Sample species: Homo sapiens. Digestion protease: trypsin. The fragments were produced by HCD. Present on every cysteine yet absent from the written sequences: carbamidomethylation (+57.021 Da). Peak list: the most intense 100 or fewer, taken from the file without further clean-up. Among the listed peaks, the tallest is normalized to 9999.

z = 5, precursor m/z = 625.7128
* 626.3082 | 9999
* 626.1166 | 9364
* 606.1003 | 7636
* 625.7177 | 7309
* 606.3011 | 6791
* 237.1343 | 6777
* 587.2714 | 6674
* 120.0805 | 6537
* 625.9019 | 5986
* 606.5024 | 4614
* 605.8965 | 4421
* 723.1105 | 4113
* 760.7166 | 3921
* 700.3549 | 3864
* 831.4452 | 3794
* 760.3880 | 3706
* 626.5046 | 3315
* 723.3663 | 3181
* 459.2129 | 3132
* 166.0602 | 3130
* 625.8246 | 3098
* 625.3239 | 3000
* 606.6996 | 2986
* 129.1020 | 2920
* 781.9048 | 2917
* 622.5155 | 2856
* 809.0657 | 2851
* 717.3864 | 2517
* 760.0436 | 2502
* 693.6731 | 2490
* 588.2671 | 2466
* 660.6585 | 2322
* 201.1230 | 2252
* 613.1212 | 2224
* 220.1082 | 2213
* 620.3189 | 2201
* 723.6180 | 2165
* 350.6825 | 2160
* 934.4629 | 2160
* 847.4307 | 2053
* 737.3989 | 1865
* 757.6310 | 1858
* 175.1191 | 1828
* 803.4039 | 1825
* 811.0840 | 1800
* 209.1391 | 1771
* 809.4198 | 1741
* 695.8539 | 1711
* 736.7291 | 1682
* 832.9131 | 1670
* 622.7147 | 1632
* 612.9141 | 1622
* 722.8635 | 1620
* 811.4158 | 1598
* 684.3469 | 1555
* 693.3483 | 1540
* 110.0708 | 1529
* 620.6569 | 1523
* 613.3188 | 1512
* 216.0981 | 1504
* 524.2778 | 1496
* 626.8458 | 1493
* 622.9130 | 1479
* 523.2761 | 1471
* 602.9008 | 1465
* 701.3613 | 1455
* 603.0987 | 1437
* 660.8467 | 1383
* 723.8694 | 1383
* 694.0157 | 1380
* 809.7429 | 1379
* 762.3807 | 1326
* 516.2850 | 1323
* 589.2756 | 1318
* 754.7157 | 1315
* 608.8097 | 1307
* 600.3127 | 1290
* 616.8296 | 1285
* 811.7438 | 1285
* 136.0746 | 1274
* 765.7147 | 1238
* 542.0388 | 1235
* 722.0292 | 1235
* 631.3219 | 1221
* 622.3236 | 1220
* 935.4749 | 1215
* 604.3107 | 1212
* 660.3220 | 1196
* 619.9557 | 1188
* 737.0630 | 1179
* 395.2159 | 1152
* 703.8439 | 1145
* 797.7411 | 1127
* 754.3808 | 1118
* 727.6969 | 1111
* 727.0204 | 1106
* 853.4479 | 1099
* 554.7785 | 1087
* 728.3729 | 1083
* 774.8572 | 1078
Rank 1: VHDSQKPQDQDKLSKEDVLSFIQM(ox)HR, 99%
Molecular formula: C133H214N40O45S; Error: -4.2 ppm; Intensity explained: 31%; Backbone bonds with an ion: 14 of 25; Source protein: Cap-specific mRNA (nucleoside-2'-O-)-methyltransferase 1 (CMTR1, Q8N1G2); Protein positions: 809-834; Protein's organism: Homo sapiens; Measured neutral mass: 3123.528 Da; Stretches of unproven order: V1-H2, D3-Q5, K6-K12, S14-K15, M24-H25
Annotated peaks: 110.0708 = H immonium, 120.0805 = F immonium, 175.1191 = y1+, 209.1391 = a2+, 237.1343 = b2+, 350.6825 = y5++, 395.2159 = y3-CH4SO+, 459.2129 = y3+, 523.2761 = y4-CH4SO+, 524.2778 = y8++, 587.2714 = y4+, 612.9141 = prec-CH4SO^5, 622.3236 = y10-H2O++, 625.7177 = prec^5, 631.3219 = y10++, 660.3220 = b17+++, 660.6585 = b17+++ 13C, 693.3483 = b18+++, 695.8539 = y11++, 700.3549 = y5+, 701.3613 = y5+ 13C, 703.8439 = b12++, 760.0436 = b20+++, 760.3880 = b13++, 803.4039 = y13++, 809.0657 = b21+++, 847.4307 = y6+, 853.4479 = y21+++, 934.4629 = y7+